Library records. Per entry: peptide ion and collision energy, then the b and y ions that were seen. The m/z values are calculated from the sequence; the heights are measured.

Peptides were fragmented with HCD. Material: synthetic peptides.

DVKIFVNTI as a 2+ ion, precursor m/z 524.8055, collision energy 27
132.102 597 y(1)
215.103 439 b(2)
233.150 999 y(2)
343.198 146 b(3)
347.193 134 y(3)
351.713 49 b(6)++
446.261 37 y(4)
456.282 451 b(4)
459.258 280 b(8)++
593.329 24 y(5)
603.350 646 b(5)
702.419 755 b(6)
816.461 658 b(7)
834.508 329 y(7)
917.509 256 b(8)

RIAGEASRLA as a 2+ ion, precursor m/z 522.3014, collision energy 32
203.139 140 y(2)
270.192 40 b(2)
341.230 60 b(3)
343.185 40 b(7)++
359.240 20 y(3)
398.251 30 b(4)
421.236 999 b(8)++
446.272 50 y(4)
477.778 210 b(9)++
517.309 330 y(5)
527.294 460 b(5)
598.331 270 b(6)
646.352 40 y(6)
685.363 180 b(7)
703.373 180 y(7)
774.410 440 y(8)
887.495 430 y(9)

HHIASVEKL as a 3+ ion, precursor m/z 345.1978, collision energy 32
132.102 60 y(1)
138.066 40 b(2)++
194.608 20 b(3)++
230.127 30 b(4)++
260.197 200 y(2)
273.643 20 b(5)++
275.125 999 b(2)
388.209 220 b(3)
389.239 70 y(3)
459.246 40 b(4)
488.308 20 y(4)
546.278 30 b(5)
575.340 40 y(5)
646.377 10 y(6)

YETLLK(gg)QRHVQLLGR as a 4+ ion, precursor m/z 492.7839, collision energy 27
293.113 110 b(2)
345.224 10 y(3)
394.161 10 b(3)
450.269 10 y(10)+++
458.309 40 y(4)
487.964 70 y(11)+++
489.801 10 y(8)++
525.658 110 y(12)+++
553.831 50 y(9)++
559.341 999 y(13)+++
586.367 40 y(5)
602.355 360 y(14)+++
642.346 10 b(9)++
674.900 70 y(10)++
685.436 10 y(6)
731.442 120 y(11)++
787.984 20 y(12)++

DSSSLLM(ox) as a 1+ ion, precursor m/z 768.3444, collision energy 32
166.053 649 y(1)
203.066 160 b(2)
279.137 999 y(2)
290.098 40 b(3)
377.130 110 b(4)
392.221 100 y(3)
479.253 60 y(4)
490.214 140 b(5)
603.298 40 b(6)

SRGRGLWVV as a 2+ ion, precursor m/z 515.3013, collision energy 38
118.086 437 y(1)
217.155 531 y(2)
229.135 250 b(4)++
244.140 156 b(2)
257.646 219 b(5)++
314.188 281 b(6)++
393.735 562 y(7)++
407.228 999 b(7)++
456.762 500 b(8)++
457.263 312 b(4)
471.785 125 y(8)++
514.284 62 b(5)
627.369 125 b(6)
729.441 31 y(6)
786.462 562 y(7)
813.448 219 b(7)
912.516 31 b(8)

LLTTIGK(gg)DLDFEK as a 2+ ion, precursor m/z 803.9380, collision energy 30
147.113 90 y(1)
227.175 320 b(2)
276.155 60 y(2)
328.223 100 b(3)
423.224 120 y(3)
429.271 70 b(4)
504.753 20 y(7)++
533.264 50 y(8)++
538.251 130 y(4)
542.355 20 b(5)
589.806 140 y(9)++
640.330 90 y(10)++
651.335 140 y(5)
690.854 230 y(11)++
747.396 80 y(12)++
766.362 170 y(6)
841.514 10 b(7)
1008.500 150 y(7)
1065.521 999 y(8)
1178.605 260 y(9)
1279.653 190 y(10)
1380.701 260 y(11)

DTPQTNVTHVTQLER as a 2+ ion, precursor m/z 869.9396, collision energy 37
175.119 771 y(1)
217.082 89 b(2)
304.162 139 y(2)
417.246 139 y(3)
441.743 63 y(7)++
442.193 114 b(4)
492.267 76 y(8)++
543.241 38 b(5)
545.304 139 y(4)
598.823 38 y(10)++
646.352 632 y(5)
649.347 114 y(11)++
713.376 38 y(12)++
745.420 544 y(6)
761.902 266 y(13)++
812.426 51 y(14)++
882.479 708 y(7)
983.527 999 y(8)
1082.595 354 y(9)
1196.638 354 y(10)
1297.686 367 y(11)

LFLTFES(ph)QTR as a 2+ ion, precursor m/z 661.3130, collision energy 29
175.119 170 y(1)
261.160 999 b(2)
276.167 50 y(2)
374.244 110 b(3)
404.225 70 y(3)
424.171 100 y(6)++
474.695 50 y(7)++
475.292 100 b(4)
531.237 120 y(8)++
571.224 120 y(4)
700.266 100 y(5)
847.335 320 y(6)
948.382 689 y(7)
1061.466 480 y(8)

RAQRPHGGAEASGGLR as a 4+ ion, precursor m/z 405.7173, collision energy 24
173.116 10 y(3)++
175.119 40 y(1)
201.627 30 y(4)++
245.143 120 y(5)++
280.661 20 y(6)++
287.491 40 b(8)+++
288.203 30 y(2)
311.171 50 b(9)+++
345.182 40 y(7)++
345.224 140 y(3)
354.185 190 b(10)+++
373.712 20 b(6)++
377.864 110 b(11)+++
402.246 509 y(4)
406.874 40 b(12)+++
430.734 50 b(8)++
466.252 260 b(9)++
489.278 380 y(5)
530.773 999 b(10)++
560.315 100 y(6)
566.292 579 b(11)++
609.808 40 b(12)++

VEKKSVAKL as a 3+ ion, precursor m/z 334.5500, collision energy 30
132.102 957 y(1)
229.118 239 b(2)
260.197 900 y(2)
323.218 70 y(6)++
331.234 859 y(3)
387.266 436 y(7)++
430.302 169 y(4)
451.787 563 y(8)++
517.334 703 y(5)
572.340 253 b(5)
645.429 999 y(6)